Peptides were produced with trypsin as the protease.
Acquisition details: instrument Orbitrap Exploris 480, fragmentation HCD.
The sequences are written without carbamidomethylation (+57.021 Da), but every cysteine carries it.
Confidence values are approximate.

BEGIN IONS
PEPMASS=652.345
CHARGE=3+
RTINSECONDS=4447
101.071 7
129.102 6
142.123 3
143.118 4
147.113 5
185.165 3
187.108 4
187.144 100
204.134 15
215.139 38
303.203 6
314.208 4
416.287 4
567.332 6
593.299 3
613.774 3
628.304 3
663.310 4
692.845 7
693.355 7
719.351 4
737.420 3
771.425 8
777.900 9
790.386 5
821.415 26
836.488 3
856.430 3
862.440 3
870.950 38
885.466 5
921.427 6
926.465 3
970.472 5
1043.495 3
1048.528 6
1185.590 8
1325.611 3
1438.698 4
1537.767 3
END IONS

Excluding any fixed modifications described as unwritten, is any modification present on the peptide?
None.

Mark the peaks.
y1 +K (147.113), y2 +G (204.134), y3 +V (303.203), y4 +L (416.287), y7 +PEE (771.425), y8 +N (885.466), y9 +Y (1048.528), y10 +H (1185.590), y10++ (593.299), y12++ +AQ (692.845), y14++ +GI (777.900), y15++ +S (821.415), y16++ +V (870.950), b2 +TI (215.139), b3 +V (314.208), y1-H2O (129.102), y2-NH3 (187.108), y14-NH3 (1537.767), y16-NH3++ (862.440), a2 (187.144), imm(Q) (101.071)

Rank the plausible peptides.
1. TIVSGIAQHYNPEELVGK (0.99)